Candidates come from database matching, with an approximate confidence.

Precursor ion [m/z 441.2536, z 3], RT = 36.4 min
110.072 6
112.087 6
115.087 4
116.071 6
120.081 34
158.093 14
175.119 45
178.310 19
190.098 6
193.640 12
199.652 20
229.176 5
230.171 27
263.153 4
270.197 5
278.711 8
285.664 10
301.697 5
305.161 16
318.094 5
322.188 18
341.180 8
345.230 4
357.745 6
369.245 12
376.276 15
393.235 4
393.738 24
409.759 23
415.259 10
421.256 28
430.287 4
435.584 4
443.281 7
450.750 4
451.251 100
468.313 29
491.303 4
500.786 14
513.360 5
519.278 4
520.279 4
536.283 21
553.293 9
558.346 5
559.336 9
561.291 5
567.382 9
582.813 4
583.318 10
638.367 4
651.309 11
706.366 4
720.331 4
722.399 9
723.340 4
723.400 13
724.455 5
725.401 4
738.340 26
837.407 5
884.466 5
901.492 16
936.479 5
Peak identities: 175.12 y1 +R, 322.19 y2 +F, 421.26 y3 +V, 536.28 y4 +D, 651.31 y5 +D, 738.34 y6 +S, 837.41 y7 +V, 936.48 y8 +V, 193.64 b1^2 +[+229.1629]-R, 393.74 b5^2, 901.49 b6 +D, 451.25 b6^2, 500.79 b7^2 +V, 158.09 y1-NH3, 305.16 y2-NH3, 720.33 y6-H2O, 468.31 b2-NH3, 567.38 b3-NH3, 884.47 b6-NH3, 318.09 int. SDD, 112.09 Imm-R-NH3, 120.08 Imm-F, 230.17 cleaved tag
Best match: [+229.1629]-RVVSDDVFR, probability 0.99
Modified residues: a TMT 6/10/11-plex tag on the N-terminus
Elemental formula: C55[13C]4H97N16[15N]O17
Cleavages seen: 8 of 8
Precursor neutral mass: 1320.739 Da

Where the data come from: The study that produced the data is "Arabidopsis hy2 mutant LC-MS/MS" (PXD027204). The biological source of the sample is Arabidopsis thaliana. Experimental condition: strain: Col-4; material: seedlings; genotype: wild type; medium: half-strength Murashige and Skoog, 1% sucrose, agar; fraction: 5. The peptides come from proteins digested with trypsin. MS instrument: Orbitrap Fusion Lumos | fragmentation: HCD.